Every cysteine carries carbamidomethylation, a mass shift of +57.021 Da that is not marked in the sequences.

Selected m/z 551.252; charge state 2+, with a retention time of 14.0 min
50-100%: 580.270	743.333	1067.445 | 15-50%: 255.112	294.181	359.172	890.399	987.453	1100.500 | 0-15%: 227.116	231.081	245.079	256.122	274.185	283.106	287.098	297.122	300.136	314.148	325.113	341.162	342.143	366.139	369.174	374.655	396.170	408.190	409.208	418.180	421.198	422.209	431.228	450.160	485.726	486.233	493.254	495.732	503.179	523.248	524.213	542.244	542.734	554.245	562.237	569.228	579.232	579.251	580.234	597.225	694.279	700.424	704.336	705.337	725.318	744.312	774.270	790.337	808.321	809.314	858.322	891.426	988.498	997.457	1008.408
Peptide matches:
1. NPFYGNDFK (99%)
Modifications: none; Formula: C52H68N12O15; Bond coverage: 7 of 8; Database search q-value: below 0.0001; Taxon: Saccharomyces cerevisiae; Neutral mass: 1100.489 Da; Order taken from the database: F8-K9
Assigned peaks: 287.098 [int. GND]; 294.181 [y2]; 341.162 [b3-H2O]; 342.143 [b3-NH3]; 359.172 [b3]; 408.190 [int. PFY]; 409.208 [y3]; 450.160 [int. YGND]; 523.248 [y4]; 542.244 [parent-H2O 2+]; 542.734 [parent-NH3 2+]; 579.251 [b5]; 580.270 [y5]; 694.279 [int. PFYGND]; 725.318 [y6-H2O]; 743.333 [y6]; 808.321 [b7]; 890.399 [y7]; 987.453 [y8]

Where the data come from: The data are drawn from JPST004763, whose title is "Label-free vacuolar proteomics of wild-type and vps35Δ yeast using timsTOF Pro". Species sampled: Saccharomyces cerevisiae. Sample conditions: strain: BY4741; material: isolated vacuoles; genotype: vps35 deletion; time: stationary phase. The protease here was trypsin. Run on timsTOF Pro.